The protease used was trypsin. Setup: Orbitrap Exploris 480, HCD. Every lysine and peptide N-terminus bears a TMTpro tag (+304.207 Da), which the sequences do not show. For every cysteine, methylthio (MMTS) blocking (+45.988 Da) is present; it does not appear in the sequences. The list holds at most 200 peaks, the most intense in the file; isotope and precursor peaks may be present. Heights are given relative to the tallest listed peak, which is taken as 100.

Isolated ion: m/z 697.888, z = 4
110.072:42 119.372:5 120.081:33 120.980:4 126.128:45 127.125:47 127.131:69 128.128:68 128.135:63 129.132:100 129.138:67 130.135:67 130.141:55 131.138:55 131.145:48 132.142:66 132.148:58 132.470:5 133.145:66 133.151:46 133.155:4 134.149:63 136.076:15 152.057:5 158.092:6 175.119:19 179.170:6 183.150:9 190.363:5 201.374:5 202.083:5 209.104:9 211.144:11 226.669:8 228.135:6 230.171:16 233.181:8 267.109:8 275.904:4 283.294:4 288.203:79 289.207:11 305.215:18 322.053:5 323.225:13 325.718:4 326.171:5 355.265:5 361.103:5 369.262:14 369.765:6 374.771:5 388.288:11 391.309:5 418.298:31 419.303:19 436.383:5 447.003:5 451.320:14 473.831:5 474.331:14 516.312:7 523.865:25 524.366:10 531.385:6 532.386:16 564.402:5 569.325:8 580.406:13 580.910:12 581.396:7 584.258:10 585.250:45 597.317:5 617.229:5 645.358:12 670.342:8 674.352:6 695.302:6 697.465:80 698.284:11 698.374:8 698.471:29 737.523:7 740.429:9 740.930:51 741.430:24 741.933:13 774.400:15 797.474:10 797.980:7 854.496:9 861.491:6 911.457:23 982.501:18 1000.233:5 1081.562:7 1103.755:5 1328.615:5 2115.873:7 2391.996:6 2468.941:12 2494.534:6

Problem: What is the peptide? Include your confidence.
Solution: KPLVLCGDLNVAHEEIDLR
Estimated confidence: confident, 99%

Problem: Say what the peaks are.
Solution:
m/z 175.12: y1
m/z 288.20: y2
m/z 516.31: y4
m/z 645.36: y5
m/z 774.40: y6
m/z 911.46: y7
m/z 982.50: y8
m/z 1081.56: y9
m/z 737.52: b1
m/z 369.26: b1++
m/z 474.33: b3++
m/z 523.87: b4++
m/z 580.41: b5++
m/z 740.93: b8++
m/z 797.47: b9++
m/z 854.50: b10++
m/z 158.09: y1-NH3
m/z 183.15: PL-CO internal
m/z 209.10: AH internal
m/z 211.14: PL internal
m/z 228.14: LN internal
m/z 267.11: HE internal
m/z 322.05: CGD internal
m/z 110.07: immonium H
m/z 305.22: whole tag
m/z 126.13: reporter ion
m/z 127.13: reporter ion
m/z 127.13: reporter ion
m/z 128.13: reporter ion
m/z 128.14: reporter ion
m/z 129.13: reporter ion
m/z 129.14: reporter ion
m/z 130.14: reporter ion
m/z 130.14: reporter ion
m/z 131.14: reporter ion
m/z 131.15: reporter ion
m/z 132.14: reporter ion
m/z 132.15: reporter ion
m/z 133.15: reporter ion
m/z 133.15: reporter ion
m/z 133.16: reporter ion
m/z 134.15: reporter ion
m/z 289.21: y2 isotope
m/z 369.77: b1++ isotope
m/z 524.37: b4++ isotope
m/z 580.91: b5++ isotope
m/z 741.43: b8++ isotope
m/z 741.93: b8++ 2nd isotope
m/z 797.98: b9++ isotope

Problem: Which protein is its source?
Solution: DNA repair nuclease/redox regulator APEX1 (APEX1, P27695), residues 203 to 221.

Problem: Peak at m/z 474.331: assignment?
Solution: At m/z 474.331: b3++, corresponding to the first 3 residues (KPL), charge 2+.

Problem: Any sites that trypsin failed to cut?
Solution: No.

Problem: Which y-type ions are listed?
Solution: y1, y2, y4, y5, y6, y7, y8 and y9.